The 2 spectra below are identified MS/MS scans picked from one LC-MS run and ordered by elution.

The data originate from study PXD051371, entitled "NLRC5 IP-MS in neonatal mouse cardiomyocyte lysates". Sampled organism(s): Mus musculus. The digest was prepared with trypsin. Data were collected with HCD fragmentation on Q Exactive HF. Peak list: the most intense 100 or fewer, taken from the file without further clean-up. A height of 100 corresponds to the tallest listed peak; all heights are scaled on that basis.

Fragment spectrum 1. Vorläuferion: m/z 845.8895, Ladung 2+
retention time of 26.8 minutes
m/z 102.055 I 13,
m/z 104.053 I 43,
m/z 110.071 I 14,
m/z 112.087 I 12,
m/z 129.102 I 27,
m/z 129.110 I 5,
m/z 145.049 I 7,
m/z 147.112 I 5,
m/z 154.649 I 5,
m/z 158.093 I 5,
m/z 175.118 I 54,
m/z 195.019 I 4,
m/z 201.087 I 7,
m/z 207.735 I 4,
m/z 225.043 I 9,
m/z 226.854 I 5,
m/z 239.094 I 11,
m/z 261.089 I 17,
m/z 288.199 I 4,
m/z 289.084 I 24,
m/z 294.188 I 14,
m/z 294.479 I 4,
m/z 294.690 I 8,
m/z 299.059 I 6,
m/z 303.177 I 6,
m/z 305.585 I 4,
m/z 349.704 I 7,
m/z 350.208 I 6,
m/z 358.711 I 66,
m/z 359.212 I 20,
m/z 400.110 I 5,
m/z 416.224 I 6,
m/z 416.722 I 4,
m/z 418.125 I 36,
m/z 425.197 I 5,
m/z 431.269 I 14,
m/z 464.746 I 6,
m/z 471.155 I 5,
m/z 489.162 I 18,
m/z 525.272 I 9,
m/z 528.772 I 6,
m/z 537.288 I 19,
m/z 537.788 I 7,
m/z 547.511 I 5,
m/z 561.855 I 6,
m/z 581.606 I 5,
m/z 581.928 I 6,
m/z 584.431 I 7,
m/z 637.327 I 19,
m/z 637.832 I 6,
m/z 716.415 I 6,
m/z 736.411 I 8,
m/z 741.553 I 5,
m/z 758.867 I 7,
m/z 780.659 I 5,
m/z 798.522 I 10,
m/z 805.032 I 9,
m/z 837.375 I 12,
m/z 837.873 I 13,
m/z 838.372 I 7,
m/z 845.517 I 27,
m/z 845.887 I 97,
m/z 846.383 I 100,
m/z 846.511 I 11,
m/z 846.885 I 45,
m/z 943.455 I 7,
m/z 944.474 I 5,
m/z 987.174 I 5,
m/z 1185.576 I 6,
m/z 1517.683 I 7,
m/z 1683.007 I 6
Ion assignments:
- y_1+, 175.118
- y_2+, 303.177
- y_3+, 431.269
- y_5+, 716.415
- y_6++, 416.224
- y_8++, 537.288
- y_10++, 637.327
- b_2+, 289.084
- b_3+, 418.125
- b_4+, 489.162
- y_1-NH3+, 158.093
- y_7-NH3+, 943.455
- y_8-NH3++, 528.772
- y_9-NH3+, 1185.576
- b_4-H2O+, 471.155
- a_2+, 261.089
- precursor-NH3++, 837.375
- precursor++, 845.887
- internal-EA, 201.087
- imm(E), 102.055
- imm(M), 104.053
- imm(R-NH3), 112.087
- y_6++ 13C, 416.722
- y_8++ 13C, 537.788
- y_10++ 13C, 637.832
- precursor-NH3++ 13C, 837.873
- precursor-NH3++ 13C2, 838.372
- precursor++ 13C, 846.383
- precursor++ 13C2, 846.885
Match: [Formyl]-EMEAELEDERKQR, 85%; something else, 15%
From protein: Myosin-9 (Myh9, Q8VDD5); Location: 1593-1605; Species: Mus musculus

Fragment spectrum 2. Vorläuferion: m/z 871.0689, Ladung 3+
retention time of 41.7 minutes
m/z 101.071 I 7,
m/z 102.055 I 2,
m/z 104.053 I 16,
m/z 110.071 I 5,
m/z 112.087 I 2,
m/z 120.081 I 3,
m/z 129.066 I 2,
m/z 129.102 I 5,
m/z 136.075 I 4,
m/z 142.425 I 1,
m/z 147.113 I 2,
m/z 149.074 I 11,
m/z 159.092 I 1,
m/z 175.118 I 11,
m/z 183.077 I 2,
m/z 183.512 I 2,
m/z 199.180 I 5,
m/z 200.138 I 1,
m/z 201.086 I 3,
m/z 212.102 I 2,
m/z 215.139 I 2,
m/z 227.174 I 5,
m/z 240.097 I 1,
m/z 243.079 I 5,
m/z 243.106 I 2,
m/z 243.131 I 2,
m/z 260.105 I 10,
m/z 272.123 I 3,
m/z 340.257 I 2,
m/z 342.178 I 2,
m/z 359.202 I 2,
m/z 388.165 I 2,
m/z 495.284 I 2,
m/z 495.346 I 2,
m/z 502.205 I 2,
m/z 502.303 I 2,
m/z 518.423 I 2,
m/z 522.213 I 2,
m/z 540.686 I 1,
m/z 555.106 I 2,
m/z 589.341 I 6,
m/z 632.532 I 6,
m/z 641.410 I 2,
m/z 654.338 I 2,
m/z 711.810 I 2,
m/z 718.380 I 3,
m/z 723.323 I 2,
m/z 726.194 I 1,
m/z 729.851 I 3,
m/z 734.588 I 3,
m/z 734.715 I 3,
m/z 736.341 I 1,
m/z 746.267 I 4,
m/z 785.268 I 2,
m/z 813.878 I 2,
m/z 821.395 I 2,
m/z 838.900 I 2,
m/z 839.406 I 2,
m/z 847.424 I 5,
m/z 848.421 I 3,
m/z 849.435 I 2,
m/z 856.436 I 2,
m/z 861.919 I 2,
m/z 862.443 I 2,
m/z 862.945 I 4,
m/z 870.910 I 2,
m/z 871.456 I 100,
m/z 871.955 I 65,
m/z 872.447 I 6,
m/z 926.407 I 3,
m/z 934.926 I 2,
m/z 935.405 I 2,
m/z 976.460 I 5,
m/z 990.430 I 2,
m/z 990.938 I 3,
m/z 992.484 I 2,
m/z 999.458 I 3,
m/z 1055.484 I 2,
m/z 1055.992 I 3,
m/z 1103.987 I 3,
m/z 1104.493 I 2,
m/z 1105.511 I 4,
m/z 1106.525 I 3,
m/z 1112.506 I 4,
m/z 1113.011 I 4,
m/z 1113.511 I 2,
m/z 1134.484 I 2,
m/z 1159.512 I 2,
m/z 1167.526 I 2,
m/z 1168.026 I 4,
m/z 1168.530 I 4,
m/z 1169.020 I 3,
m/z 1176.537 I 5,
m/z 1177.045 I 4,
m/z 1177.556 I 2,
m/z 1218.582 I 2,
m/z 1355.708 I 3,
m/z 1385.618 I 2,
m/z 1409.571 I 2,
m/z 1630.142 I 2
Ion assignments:
- y_1+, 147.113
- y_4+, 502.303
- y_5+, 589.341
- y_6+, 718.380
- y_7+, 847.424
- y_8+, 976.460
- y_9+, 1105.511
- y_10+, 1218.582
- y_13++, 813.878
- y_15++, 934.926
- y_17++, 1055.484
- y_18++, 1112.506
- y_19++, 1176.537
- b_2+, 260.105
- b_3+, 388.165
- b_4+, 502.205
- y_1-H2O+, 129.102
- y_12-NH3++, 729.851
- y_15-NH3++, 926.407
- y_16-NH3++, 990.430
- y_18-NH3++, 1103.987
- y_19-H2O++, 1167.526
- y_19-NH3++, 1168.026
- b_2-NH3+, 243.079
- internal-QELE[Cation:Na], 522.213
- imm(Q), 101.071
- imm(E), 102.055
- imm(M), 104.053
- imm(R-NH3), 112.087
- y_7+ 13C, 848.421
- y_16-NH3++ 13C, 990.938
- y_17++ 13C, 1055.992
- y_18-NH3++ 13C, 1104.493
- y_18++ 13C, 1113.011
- y_18++ 13C2, 1113.511
- y_19-NH3++ 13C, 1168.530
- y_19++ 13C, 1177.045
- y_19++ 13C2, 1177.556
Match: MQQNIQELEEQLEEEESARQK with a sodium ion in place of a proton (+21.982 Da); the site is not settled, 90%
From protein: Myosin-9 (Myh9, Q8VDD5); Location: 941-961; Species: Mus musculus